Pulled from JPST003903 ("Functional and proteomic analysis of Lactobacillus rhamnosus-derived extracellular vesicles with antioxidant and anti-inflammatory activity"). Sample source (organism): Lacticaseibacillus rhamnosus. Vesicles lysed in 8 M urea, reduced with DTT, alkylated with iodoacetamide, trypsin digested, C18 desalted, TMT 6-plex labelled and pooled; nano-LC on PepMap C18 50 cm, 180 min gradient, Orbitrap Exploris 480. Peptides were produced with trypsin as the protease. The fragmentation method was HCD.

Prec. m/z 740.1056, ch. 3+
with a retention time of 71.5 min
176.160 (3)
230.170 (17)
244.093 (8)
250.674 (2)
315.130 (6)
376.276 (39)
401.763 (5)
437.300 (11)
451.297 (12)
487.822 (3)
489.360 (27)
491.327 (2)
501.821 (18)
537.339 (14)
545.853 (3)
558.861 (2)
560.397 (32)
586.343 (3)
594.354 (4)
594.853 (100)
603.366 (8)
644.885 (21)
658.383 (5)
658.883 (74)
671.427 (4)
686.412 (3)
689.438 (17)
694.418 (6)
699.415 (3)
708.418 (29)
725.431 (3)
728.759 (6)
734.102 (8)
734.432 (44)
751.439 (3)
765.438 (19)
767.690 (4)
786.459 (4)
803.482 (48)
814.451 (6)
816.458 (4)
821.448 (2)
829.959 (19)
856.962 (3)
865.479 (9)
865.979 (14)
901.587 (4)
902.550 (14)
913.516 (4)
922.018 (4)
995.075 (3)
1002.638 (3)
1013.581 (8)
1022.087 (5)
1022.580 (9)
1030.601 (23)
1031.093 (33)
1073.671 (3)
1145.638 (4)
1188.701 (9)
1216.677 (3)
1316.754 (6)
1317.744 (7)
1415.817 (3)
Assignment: [+229.1629]-TK[+229.1629]NVTADQVNEAIK[+229.1629]
Certainty: 99%
Modifications: a TMT 6/10/11-plex tag on the N-terminus, a TMT 6/10/11-plex tag on K2 and a TMT 6/10/11-plex tag on K14
Chemical formula: C88[13C]12H171N22[15N]3O30
Monoisotopic mass: 2217.2937 Da
Precursor error: +0.6 ppm
Explained intensity: 81%
Cleavages seen: 11 of 13
Source protein: Glyceraldehyde-3-phosphate dehydrogenase (gap, A0A0E3CRJ7)
Organism: Lacticaseibacillus rhamnosus
Matched peaks:
176.160 (3) ?
230.170 (17) intact tag
244.093 (8) internal DQ
250.674 (2) ?
315.130 (6) internal ADQ
376.276 (39) y1
401.763 (5) b3 2+
437.300 (11) ?
451.297 (12) b4 2+
487.822 (3) ?
489.360 (27) y2
491.327 (2) ?
501.821 (18) b5 2+
537.339 (14) b6 2+
545.853 (3) ?
558.861 (2) ?
560.397 (32) y3
586.343 (3) b7-NH3 2+
594.354 (4) ?
594.853 (100) b7 2+
603.366 (8) ?
644.885 (21) ?
658.383 (5) ?
658.883 (74) b8 2+
671.427 (4) y4-H2O
686.412 (3) ?
689.438 (17) y4
694.418 (6) ?
699.415 (3) b9-H2O 2+
708.418 (29) b9 2+
725.431 (3) ?
728.759 (6) ?
734.102 (8) precursor-H2O 3+
734.432 (44) precursor-NH3 3+
751.439 (3) ?
765.438 (19) b10 2+
767.690 (4) ?
786.459 (4) y5-NH3
803.482 (48) y5
814.451 (6) ?
816.458 (4) ?
821.448 (2) b11-NH3 2+
829.959 (19) b11 2+
856.962 (3) b12-NH3 2+
865.479 (9) b12 2+
865.979 (14) b12 2+ M+1
901.587 (4) b4
902.550 (14) y6
913.516 (4) ?
922.018 (4) b13 2+
995.075 (3) ?
1002.638 (3) b5
1013.581 (8) y7-NH3
1022.087 (5) ?
1022.580 (9) ?
1030.601 (23) y7
1031.093 (33) ?
1073.671 (3) b6
1145.638 (4) y8
1188.701 (9) b7
1216.677 (3) y9
1316.754 (6) b8
1317.744 (7) ?
1415.817 (3) b9